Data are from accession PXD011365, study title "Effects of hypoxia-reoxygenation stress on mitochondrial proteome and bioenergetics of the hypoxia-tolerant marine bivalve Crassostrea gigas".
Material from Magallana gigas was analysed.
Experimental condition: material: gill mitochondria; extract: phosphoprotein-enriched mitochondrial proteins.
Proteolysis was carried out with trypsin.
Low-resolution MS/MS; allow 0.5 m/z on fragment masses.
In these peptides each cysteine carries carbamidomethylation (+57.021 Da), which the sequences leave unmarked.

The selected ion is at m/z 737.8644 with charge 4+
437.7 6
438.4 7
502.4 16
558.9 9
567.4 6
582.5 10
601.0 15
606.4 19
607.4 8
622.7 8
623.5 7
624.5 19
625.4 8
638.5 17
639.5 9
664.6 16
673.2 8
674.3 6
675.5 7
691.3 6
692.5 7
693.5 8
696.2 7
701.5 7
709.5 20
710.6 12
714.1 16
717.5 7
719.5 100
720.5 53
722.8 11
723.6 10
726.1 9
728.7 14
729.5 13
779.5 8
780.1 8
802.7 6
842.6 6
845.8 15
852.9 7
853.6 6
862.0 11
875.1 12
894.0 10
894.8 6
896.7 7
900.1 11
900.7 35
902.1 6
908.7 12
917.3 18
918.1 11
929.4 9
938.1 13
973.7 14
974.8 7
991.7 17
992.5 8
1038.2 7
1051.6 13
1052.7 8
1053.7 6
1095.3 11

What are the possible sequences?
HIDLSGHNEIQTVILDSFSSHNEEVK
Certainty: near certain, 99%

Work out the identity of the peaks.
{"437.7": "b8²⁺", "502.4": "b9²⁺ or y13³⁺", "558.9": "b10²⁺", "582.5": "y10²⁺", "714.1": "b13-H2O²⁺", "722.8": "b13²⁺", "779.5": "b14²⁺", "802.7": "y14²⁺", "862.0": "y23³⁺", "917.3": "y16²⁺", "929.4": "y8", "938.1": "y25³⁺", "973.7": "y17²⁺", "1038.2": "y18²⁺", "1095.3": "y19²⁺"}